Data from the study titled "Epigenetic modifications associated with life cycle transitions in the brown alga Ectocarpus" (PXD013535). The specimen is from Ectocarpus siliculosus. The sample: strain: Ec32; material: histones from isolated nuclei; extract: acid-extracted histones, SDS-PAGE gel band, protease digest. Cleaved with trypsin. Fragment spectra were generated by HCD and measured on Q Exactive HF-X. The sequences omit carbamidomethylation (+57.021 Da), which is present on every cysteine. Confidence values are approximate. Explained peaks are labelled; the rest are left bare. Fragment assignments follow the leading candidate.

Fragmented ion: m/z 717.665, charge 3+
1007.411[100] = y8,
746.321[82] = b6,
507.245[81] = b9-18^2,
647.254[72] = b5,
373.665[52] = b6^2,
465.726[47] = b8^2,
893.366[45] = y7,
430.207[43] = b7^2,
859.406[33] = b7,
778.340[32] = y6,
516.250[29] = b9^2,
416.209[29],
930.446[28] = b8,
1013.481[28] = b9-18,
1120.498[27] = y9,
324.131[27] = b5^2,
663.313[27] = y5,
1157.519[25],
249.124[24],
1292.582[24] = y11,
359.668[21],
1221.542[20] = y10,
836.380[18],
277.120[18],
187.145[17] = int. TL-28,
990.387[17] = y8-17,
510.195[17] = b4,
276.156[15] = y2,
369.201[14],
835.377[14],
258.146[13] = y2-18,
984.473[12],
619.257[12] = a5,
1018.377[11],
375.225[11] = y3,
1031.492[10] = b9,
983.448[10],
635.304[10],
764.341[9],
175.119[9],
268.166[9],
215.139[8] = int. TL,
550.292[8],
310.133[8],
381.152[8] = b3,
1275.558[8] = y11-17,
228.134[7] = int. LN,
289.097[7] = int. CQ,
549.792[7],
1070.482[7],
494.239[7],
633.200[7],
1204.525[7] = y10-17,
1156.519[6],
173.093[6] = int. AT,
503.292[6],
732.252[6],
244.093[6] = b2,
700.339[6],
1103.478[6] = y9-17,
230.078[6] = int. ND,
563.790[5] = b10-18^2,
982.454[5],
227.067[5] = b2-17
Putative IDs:
#1 DQHEHVIATLNDDCQVEK	99%
Formula: C88H139N27O34S | Backbone bonds with an ion: 14 of 17 | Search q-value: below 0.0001 | From protein: Uncharacterized protein (Esi_0317_0029, D7FWX7) | Location: 245-262 | Taxon: Ectocarpus siliculosus | Order not fixed by the main ion series: D1-Q2, C14-Q15, E17-K18